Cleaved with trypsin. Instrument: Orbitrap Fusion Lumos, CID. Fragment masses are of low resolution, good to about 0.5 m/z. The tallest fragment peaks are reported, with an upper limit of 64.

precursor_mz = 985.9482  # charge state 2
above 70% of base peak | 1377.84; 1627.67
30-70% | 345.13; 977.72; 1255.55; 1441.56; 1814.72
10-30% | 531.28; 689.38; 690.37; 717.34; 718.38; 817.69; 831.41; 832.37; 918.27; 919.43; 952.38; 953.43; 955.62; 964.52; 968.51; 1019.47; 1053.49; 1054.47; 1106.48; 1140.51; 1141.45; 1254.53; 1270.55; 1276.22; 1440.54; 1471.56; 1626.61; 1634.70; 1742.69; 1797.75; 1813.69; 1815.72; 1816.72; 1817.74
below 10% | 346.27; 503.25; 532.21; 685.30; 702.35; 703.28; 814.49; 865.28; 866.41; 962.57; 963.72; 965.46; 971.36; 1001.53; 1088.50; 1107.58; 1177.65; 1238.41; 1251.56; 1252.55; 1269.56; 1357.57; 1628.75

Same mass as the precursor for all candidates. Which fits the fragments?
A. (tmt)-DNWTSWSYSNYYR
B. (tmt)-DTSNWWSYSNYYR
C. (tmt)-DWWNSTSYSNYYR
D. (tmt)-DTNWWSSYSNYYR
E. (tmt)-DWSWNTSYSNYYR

Answer: C
Matches (b and y ions) = 8 for A, 8 for B, 16 for C, 8 for D and 12 for E.

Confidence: confident
What each peak is:
y5+: 702.35
y6+: 865.28
y7+: 952.38
y8+: 1053.49
y9+: 1140.51
y10+: 1254.53
y11+: 1440.54
y12+: 1626.61
b1+: 345.13
b2+: 531.28
b3+: 717.34
b4+: 831.41
b5+: 918.27
b6+: 1019.47
b7+: 1106.48
b8+: 1269.56
y5-NH3+: 685.30
b4-NH3+: 814.49
b6-H2O+: 1001.53
b7-H2O+: 1088.50
b8-H2O+: 1251.56
b8-NH3+: 1252.55
a2+: 503.25
a3+: 689.38
b2+ isotope: 532.21
b7+ isotope: 1107.58